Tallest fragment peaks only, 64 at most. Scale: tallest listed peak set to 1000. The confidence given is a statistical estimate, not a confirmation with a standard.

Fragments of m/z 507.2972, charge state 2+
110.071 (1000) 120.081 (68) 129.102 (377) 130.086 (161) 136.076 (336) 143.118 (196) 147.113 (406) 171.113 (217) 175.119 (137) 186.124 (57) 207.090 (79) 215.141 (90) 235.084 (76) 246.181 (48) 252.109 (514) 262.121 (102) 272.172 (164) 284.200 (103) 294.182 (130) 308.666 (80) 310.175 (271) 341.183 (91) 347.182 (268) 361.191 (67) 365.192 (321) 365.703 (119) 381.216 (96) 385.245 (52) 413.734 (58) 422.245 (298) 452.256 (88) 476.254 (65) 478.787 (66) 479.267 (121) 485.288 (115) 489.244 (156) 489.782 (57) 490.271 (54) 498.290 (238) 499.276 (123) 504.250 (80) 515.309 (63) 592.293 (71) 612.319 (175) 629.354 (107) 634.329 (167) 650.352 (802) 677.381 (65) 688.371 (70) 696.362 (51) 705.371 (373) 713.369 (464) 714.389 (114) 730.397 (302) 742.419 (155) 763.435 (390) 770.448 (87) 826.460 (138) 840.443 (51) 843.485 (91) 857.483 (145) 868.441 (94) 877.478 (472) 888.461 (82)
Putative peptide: GLITNSRPR (confidence 99%)
Modifications: none | Explained intensity: 27% | Bonds covered: 7 of 8 | Species: Cellulophaga lytica | Order not fixed by the main ion series: S6-R7
Marked peaks: 175.119: y(1), 272.172: y(2), 515.309: y(4), 629.354: y(5), 730.397: y(6), 365.703: y(6)^2, 843.485: y(7), 422.245: y(7)^2, 478.787: y(8)^2, 171.113: b(2), 284.200: b(3), 385.245: b(4), 742.419: b(7), 612.319: y(5)-NH3, 713.369: y(6)-NH3, 826.460: y(7)-NH3, 413.734: y(7)-NH3^2, 143.118: a(2), 498.290: parent-H2O^2
Further peaks fit a co-eluting peptide: HNIPTAAYK, 2+, precursor 507.77. Ions: 147.113: y(1), 252.109: b(2), 310.175: y(2), 365.192: b(3), 381.216: y(3), 634.329: b(6), 650.352: y(6), 705.371: b(7), 763.435: y(7), 877.478: y(8)

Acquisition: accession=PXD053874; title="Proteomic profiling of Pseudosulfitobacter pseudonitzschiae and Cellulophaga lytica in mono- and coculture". Organisms in this study: Cellulophaga lytica and Pseudosulfitobacter pseudonitzschiae. Enzyme used for proteolysis: trypsin. Instrument = Orbitrap Exploris 480; fragmentation = HCD.